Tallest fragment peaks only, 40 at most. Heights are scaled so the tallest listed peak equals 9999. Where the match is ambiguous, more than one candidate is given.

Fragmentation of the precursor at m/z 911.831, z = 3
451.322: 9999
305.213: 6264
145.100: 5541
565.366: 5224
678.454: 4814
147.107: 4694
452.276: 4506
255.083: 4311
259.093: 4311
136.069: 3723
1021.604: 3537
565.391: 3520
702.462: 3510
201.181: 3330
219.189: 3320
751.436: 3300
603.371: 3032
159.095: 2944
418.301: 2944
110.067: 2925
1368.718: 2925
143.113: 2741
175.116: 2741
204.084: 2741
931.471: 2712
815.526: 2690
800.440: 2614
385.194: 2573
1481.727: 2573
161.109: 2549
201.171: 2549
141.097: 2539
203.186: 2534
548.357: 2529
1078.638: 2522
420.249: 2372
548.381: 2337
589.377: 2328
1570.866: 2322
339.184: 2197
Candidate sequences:
1. [iTRAQ8plex]-FLIIDDGWQDTFNEFHK[iTRAQ8plex], probability 0.90
Modifications: an iTRAQ 8-plex tag on the N-terminus and an iTRAQ 8-plex tag on K17
Calculated monoisotopic mass: 2732.4060 Da
Taxon: Arachis hypogaea
Assignments: imm W (159.095); intact tag (305.213); y1 (451.322); b1 (452.276); b2 (565.366); b3 (678.454); b6 (1021.604)

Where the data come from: Derived from Arachis hypogaea. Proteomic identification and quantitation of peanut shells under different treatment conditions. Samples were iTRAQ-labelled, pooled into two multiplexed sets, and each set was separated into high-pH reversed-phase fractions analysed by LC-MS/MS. Sample conditions: run type: fraction series; material: shell; extract: high-pH reversed-phase peptide fraction; itraq channels: mixed treatment conditions. The sample was digested using trypsin. MS instrument: TripleTOF 5600.